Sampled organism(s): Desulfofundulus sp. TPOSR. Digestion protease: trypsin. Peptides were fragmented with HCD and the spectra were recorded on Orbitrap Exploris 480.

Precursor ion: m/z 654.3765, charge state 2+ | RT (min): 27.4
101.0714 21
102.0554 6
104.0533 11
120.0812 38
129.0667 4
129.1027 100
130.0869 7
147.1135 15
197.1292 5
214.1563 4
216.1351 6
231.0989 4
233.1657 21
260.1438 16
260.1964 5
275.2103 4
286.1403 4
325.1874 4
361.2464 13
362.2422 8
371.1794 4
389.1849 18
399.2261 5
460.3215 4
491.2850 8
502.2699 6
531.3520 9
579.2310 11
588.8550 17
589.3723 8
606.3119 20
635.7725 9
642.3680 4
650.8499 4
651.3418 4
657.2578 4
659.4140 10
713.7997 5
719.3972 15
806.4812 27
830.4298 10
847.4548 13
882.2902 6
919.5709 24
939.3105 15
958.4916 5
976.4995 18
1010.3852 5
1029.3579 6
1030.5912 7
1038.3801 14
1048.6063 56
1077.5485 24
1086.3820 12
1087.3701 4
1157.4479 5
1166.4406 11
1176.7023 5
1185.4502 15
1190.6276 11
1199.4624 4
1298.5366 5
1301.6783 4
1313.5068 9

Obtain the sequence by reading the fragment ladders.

For precursor m/z 654.3765 and charge 2+: neutral mass 1306.738 Da.

The y ladder begins at 19.018 (water plus a proton) and is read from the C-terminus:
y1 147.1135: +128.0957 = K
y2 260.1964: +113.0829 = L/I
y3 361.2464: +101.0500 = T
y5 531.3520: +170.1056 = a gap (could be A + V, or G + L/I, in either order)
y6 659.4140: +128.0620 = Q
y7 806.4812: +147.0672 = F
y8 919.5709: +113.0897 = L/I
y9 1048.6063: +129.0354 = E
y10 1176.7023: +128.0960 = K
From the final y ion to the whole peptide (MH+): 131.04 = M

b series, reading in from the N-terminus, initial value a proton (1.007):
b2 260.1438: +259.1365 = a gap (could be K + M, in either order)
b3 389.1849: +129.0411 = E
b4 502.2699: +113.0850 = L/I

That gives MKELFQ[gap 170.1056]TLK; these steps do not settle the rest. Any L could be I.

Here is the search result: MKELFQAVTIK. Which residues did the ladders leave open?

- AV: calculated 170.106, observed 170.1056
Peptide mass: 1306.732 Da (calculated).

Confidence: 99%
Labelled peaks: 101.0714 imm. Q | 102.0554 imm. E | 104.0533 imm. M | 120.0812 imm. F | 129.1027 y(1)-H2O | 130.0869 y(1)-NH3 | 147.1135 y(1) | 260.1438 b(2) | 260.1964 y(2) | 361.2464 y(3) | 371.1794 b(3)-H2O | 389.1849 b(3) | 502.2699 b(4) | 531.3520 y(5) | 588.8550 y(10)++ | 659.4140 y(6) | 806.4812 y(7) | 830.4298 b(7)-H2O | 919.5709 y(8) | 1030.5912 y(9)-H2O | 1048.6063 y(9) | 1176.7023 y(10)